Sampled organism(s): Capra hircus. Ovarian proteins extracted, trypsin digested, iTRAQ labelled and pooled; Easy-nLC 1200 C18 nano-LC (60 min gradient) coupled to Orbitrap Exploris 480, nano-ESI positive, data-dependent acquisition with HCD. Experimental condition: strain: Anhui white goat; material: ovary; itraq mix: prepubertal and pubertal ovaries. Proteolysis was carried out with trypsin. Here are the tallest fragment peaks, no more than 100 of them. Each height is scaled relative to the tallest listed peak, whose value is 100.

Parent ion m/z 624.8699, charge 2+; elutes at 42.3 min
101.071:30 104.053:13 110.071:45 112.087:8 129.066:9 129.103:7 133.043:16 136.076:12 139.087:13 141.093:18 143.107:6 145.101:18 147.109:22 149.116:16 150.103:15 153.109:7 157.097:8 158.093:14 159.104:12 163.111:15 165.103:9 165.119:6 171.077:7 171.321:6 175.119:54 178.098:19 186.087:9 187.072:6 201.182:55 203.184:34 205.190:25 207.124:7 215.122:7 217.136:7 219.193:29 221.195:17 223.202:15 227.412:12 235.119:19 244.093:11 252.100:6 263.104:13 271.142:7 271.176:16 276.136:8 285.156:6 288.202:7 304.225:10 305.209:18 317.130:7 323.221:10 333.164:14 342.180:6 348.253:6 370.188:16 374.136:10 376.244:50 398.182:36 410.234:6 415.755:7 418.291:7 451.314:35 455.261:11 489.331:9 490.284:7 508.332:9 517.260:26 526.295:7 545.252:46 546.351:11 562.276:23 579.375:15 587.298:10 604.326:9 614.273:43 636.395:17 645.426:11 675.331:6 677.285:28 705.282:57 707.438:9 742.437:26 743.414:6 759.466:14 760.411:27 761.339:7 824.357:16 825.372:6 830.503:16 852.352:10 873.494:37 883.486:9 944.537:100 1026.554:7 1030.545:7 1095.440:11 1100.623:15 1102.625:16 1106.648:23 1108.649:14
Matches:
1. [iTRAQ8plex]-ALGVNAMLR (99%)
PTMs: an iTRAQ 8-plex tag on the N-terminus
Molecular formula: C47[13C]7H97N16[15N]O14S
Monoisotopic mass: 1247.7327 Da
Error: -5.9 ppm
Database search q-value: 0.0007
Fragment ions:
175.119,y1
376.244,b1
873.494,y8
760.411,y7
742.437,b5-NH3
830.503,b6
271.176,y2-NH3
158.093,y1-NH3
759.466,b5
104.053,imm(M)
546.351,b3
645.426,b4
587.298,y5-NH3
604.326,y5
489.331,b2
112.087,imm(R-NH3)
271.142,int GVN
490.284,y4
288.202,y2
285.156,int VNA
348.253,a1